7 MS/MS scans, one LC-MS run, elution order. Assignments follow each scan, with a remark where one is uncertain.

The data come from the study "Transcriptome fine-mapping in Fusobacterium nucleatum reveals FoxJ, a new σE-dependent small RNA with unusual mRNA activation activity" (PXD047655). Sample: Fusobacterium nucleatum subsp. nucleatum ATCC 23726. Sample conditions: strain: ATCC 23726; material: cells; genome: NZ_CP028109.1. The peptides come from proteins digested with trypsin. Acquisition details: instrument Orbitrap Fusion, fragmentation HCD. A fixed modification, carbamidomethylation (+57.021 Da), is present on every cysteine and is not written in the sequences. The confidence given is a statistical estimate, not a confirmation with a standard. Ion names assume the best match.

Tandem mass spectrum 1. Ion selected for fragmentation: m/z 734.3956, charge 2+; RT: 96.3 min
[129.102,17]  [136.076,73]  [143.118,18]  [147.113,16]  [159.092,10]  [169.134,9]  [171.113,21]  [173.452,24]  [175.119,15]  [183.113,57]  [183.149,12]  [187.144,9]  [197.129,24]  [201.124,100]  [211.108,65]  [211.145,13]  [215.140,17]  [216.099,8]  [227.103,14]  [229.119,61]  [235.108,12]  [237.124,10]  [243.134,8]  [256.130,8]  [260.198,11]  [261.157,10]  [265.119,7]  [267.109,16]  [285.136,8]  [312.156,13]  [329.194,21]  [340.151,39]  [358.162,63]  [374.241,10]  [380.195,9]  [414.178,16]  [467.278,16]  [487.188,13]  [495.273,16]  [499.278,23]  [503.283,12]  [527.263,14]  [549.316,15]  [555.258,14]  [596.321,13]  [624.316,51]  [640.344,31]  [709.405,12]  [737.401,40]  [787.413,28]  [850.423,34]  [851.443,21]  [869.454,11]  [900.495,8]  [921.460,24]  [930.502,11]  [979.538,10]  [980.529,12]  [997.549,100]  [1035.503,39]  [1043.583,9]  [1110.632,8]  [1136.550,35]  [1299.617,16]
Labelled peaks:
* 129.102 = y1-H2O
* 147.113 = y1
* 183.149 = internal IP-CO
* 201.124 = a2
* 211.108 = b2-H2O
* 211.145 = internal IP
* 215.140 = internal EI-CO
* 229.119 = b2
* 243.134 = internal EI
* 261.157 = y2
* 267.109 = internal HE
* 285.136 = internal FH
* 340.151 = b3-H2O
* 358.162 = b3
* 374.241 = y3
* 380.195 = internal HEL
* 414.178 = internal FHE
* 495.273 = internal PLFH
* 499.278 = y8^2
* 503.283 = y4
* 527.263 = internal LFHE
* 624.316 = internal PLFHE
* 640.344 = y5
* 737.401 = internal PLFHEL
* 787.413 = y6
* 900.495 = y7
* 979.538 = y8-H2O
* 980.529 = y8-NH3
* 997.549 = y8
* 1110.632 = y9
Leading candidate: EVEIPLFHELNK
ID confidence: confident
Competing matches: none
Mods: none | Measured neutral mass: 1466.777 Da

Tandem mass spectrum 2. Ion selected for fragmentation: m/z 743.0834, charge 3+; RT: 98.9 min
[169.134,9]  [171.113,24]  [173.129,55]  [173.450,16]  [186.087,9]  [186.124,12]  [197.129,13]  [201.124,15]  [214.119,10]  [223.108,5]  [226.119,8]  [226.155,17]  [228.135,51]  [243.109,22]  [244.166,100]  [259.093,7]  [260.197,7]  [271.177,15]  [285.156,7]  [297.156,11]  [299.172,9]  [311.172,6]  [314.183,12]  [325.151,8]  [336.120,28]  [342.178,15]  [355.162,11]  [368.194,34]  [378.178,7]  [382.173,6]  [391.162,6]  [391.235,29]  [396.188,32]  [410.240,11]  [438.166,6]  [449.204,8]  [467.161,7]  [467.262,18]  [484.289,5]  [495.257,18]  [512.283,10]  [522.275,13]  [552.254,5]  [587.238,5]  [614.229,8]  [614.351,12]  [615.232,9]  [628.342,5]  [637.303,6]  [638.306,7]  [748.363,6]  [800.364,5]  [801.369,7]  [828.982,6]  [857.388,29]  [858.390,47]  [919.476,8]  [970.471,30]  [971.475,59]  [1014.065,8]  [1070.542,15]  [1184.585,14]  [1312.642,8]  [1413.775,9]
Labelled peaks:
* 173.129 = a2
* 201.124 = b2
* 260.197 = y2
* 614.351 = y5
* 970.471 = b9-NH3
* 1014.065 = y17^2
Leading candidate: TVEEINLSTRPILFPQEIK
ID confidence: tentative
Competing matches: none
Measured neutral mass: 2226.228 Da

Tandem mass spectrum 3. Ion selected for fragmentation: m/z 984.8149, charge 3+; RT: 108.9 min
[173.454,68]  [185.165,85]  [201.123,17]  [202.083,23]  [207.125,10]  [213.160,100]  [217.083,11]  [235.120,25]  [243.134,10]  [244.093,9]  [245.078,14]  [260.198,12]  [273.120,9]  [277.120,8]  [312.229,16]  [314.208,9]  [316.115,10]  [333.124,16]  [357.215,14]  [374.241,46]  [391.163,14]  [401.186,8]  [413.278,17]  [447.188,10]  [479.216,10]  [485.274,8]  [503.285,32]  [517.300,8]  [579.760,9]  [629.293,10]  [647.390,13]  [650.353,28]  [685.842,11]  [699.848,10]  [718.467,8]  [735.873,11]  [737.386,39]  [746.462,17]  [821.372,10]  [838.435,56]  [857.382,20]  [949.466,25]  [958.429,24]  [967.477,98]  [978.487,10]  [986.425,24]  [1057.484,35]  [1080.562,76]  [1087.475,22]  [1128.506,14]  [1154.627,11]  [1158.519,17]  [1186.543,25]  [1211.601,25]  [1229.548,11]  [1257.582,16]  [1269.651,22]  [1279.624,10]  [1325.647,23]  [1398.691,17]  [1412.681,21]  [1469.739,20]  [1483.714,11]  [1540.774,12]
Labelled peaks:
* 185.165 = a2
* 201.123 = internal VT
* 202.083 = internal SN
* 207.125 = internal PH-CO
* 213.160 = b2
* 217.083 = internal TD
* 235.120 = internal PH
* 243.134 = internal IE
* 244.093 = internal EN
* 245.078 = internal DE
* 260.198 = y2
* 273.120 = internal ASN
* 277.120 = internal FE
* 312.229 = b3
* 314.208 = internal LVT
* 316.115 = internal DEA
* 333.124 = internal SNM
* 357.215 = y3-NH3
* 374.241 = y3
* 391.163 = internal FEN
* 413.278 = b4
* 485.274 = y4-H2O
* 503.285 = y4
* 647.390 = b6
* 650.353 = y5
* 699.848 = b13^2
* 718.467 = a7
* 737.386 = y6
* 746.462 = b7
* 838.435 = y7
* 949.466 = y8-H2O
* 967.477 = y8
* 1080.562 = y9
* 1154.627 = b11
* 1211.601 = y10
* 1269.651 = b12
* 1325.647 = y11
* 1398.691 = b13
* 1412.681 = y12
* 1469.739 = b14
* 1483.714 = y13
* 1540.774 = b15
Leading candidate: VLVTPHVGSYTDEAASNMIETSFENLK
ID confidence: confident
Competing matches: none
Mods: none | Measured neutral mass: 2951.423 Da

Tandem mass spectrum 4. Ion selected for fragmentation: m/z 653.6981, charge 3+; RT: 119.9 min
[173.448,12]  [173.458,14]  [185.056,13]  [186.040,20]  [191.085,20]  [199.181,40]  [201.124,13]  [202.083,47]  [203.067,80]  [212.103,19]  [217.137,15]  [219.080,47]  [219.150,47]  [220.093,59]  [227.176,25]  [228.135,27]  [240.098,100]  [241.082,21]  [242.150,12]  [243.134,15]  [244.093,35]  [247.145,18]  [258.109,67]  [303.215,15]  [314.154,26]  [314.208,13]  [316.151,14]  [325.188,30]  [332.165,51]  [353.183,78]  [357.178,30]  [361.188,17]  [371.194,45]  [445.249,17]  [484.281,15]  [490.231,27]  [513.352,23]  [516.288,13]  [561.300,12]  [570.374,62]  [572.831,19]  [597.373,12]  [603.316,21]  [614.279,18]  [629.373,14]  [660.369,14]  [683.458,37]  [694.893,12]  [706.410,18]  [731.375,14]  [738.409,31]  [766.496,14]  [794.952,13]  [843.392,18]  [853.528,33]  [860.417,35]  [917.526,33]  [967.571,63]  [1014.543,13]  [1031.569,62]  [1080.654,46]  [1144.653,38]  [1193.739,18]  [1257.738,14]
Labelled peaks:
* 240.098 = b2-H2O
* 241.082 = b2-NH3
* 258.109 = b2
* 303.215 = y2
* 314.154 = internal LSM-H2O
* 314.208 = internal LLS
* 332.165 = internal LSM
* 353.183 = b3-H2O
* 371.194 = b3
* 445.249 = internal LLSM
* 484.281 = b4
* 513.352 = y4
* 516.288 = y9^2
* 570.374 = y5
* 572.831 = y10^2
* 597.373 = y11-CH4SO^2
* 629.373 = y11^2
* 683.458 = y6
* 694.893 = y12^2
* 706.410 = y13-CH4SO^2
* 738.409 = y13^2
* 766.496 = y7-CH4SO
* 794.952 = y14^2
* 853.528 = y8-CH4SO
* 917.526 = y8
* 967.571 = y9-CH4SO
* 1014.543 = y9-NH3
* 1031.569 = y9
* 1080.654 = y10-CH4SO
* 1144.653 = y10
* 1193.739 = y11-CH4SO
* 1257.738 = y11
Leading candidate: EQLLSMLLNSM(ox)LGPIRK
ID confidence: confident
Competing matches: none
Mods: oxidation on M11 | Measured neutral mass: 1958.072 Da

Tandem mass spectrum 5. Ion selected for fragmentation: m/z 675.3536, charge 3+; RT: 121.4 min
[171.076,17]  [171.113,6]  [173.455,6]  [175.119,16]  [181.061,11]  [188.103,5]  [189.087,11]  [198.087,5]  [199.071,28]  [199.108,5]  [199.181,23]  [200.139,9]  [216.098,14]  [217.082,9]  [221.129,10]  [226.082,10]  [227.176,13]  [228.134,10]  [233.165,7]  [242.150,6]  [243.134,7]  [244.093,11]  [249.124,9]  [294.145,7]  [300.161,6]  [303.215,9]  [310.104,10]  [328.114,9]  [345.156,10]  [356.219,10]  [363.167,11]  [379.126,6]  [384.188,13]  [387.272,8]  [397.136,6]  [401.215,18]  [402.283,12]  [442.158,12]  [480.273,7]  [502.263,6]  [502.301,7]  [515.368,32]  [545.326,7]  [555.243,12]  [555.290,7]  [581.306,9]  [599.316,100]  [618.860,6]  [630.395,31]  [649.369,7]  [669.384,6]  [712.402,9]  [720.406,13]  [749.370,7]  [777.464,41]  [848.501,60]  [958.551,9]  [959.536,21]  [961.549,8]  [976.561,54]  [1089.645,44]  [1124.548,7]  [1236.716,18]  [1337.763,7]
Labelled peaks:
* 188.103 = internal NT-CO
* 189.087 = a2
* 198.087 = internal NT-H2O
* 199.071 = b2-H2O
* 200.139 = internal NL-CO
* 216.098 = internal NT
* 217.082 = b2
* 221.129 = internal TF-CO
* 226.082 = internal EN-H2O
* 228.134 = internal NL
* 242.150 = internal LQ
* 244.093 = internal EN
* 249.124 = internal TF
* 303.215 = y2
* 328.114 = b3-H2O
* 345.156 = internal NTF-H2O
* 363.167 = internal NTF
* 402.283 = y3
* 442.158 = b4-H2O
* 480.273 = y8-NH3^2
* 515.368 = y4
* 545.326 = y9^2
* 555.243 = b5-H2O
* 618.860 = y10^2
* 630.395 = y5
* 669.384 = y11^2
* 777.464 = y6
* 848.501 = y7
* 958.551 = y8-H2O
* 959.536 = y8-NH3
* 976.561 = y8
* 1089.645 = y9
* 1236.716 = y10
* 1337.763 = y11
Leading candidate: ESENLNTFLQAFDIVRK
ID confidence: confident
Competing matches: none
Mods: none | Measured neutral mass: 2023.039 Da

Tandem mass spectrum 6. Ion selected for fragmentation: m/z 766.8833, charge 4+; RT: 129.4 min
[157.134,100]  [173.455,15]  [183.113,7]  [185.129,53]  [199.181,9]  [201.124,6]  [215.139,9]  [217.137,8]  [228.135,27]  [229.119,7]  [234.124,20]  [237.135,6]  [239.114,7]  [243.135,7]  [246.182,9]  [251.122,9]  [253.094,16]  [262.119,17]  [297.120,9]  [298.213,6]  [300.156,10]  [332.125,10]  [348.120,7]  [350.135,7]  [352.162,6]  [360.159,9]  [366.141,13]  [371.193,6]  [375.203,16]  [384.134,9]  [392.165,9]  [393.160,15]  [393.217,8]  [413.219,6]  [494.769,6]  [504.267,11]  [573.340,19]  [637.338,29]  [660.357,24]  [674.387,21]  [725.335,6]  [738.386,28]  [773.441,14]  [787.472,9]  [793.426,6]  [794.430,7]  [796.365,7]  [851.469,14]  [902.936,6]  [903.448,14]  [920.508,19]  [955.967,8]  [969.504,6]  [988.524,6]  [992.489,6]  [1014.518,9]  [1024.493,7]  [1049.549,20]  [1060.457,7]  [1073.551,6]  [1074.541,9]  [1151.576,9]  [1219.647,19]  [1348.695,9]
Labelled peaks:
* 157.134 = a2
* 185.129 = b2
* 246.182 = y2
* 298.213 = b3
* 332.125 = internal EGY-H2O
* 350.135 = internal EGY
* 352.162 = internal DVH
* 360.159 = internal MLD
* 375.203 = internal INF
* 392.165 = internal PFM(ox)
* 393.160 = internal NFM
* 393.217 = y3
* 494.769 = y8^2
* 573.340 = y5-CH4SO
* 637.338 = y5
* 674.387 = y6-CH4SO
* 738.386 = y6
* 787.472 = y7-CH4SO
* 851.469 = y7
* 955.967 = y16^2
* 988.524 = y8
* 992.489 = y17-CH4SO^2
* 1024.493 = y17^2
Leading candidate: AIINFMLDVHTLEEGYTEHITPFM(ox)VK
ID confidence: tentative
Competing matches: ALINFMLDVHTLEEGYTEHITPFM(ox)VK (tentative)
Leucine and isoleucine cannot be told apart here.
Measured neutral mass: 3063.504 Da
Probable second peptide in the scan: ALEGLEFLGVELDK (2+, m/z 766.92): b4 371.193, y4 504.267, y6 660.357, y7 773.441, y8 920.508, y9 1049.549, y12 1348.695

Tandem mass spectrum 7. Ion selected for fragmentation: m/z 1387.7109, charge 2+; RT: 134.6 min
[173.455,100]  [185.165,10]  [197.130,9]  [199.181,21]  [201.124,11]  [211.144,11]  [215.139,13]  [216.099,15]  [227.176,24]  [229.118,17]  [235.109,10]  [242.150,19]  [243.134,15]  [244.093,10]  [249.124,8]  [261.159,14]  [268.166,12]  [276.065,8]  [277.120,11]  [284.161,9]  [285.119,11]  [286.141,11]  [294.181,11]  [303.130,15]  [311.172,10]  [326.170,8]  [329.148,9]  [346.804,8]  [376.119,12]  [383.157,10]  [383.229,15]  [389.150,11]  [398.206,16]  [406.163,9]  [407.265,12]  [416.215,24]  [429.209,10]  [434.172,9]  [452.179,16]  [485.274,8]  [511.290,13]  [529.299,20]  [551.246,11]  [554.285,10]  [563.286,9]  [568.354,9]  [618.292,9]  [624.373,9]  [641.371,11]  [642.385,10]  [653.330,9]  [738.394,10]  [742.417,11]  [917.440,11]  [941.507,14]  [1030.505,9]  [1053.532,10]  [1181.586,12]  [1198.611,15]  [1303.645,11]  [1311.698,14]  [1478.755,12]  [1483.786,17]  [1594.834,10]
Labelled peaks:
* 199.181 = a2
* 227.176 = b2
* 285.119 = internal SSQ-H2O
* 294.181 = y2
* 303.130 = internal SSQ
* 329.148 = internal EQA
* 383.229 = b4-H2O
* 406.163 = internal FEE
* 407.265 = y3
* 416.215 = internal ISSQ
* 511.290 = b5-H2O
* 529.299 = b5
* 624.373 = b6-H2O
* 641.371 = y5
* 642.385 = b6
* 742.417 = y6
* 941.507 = y8
* 1030.505 = b9-NH3
* 1053.532 = y9-NH3
* 1181.586 = y10-NH3
* 1198.611 = y10
* 1311.698 = y11
* 1483.786 = y13
Leading candidate: LISSQIFEEMIATIQEQATSFLFK
ID confidence: fairly confident
Competing matches: none
Mods: none | Measured neutral mass: 2773.407 Da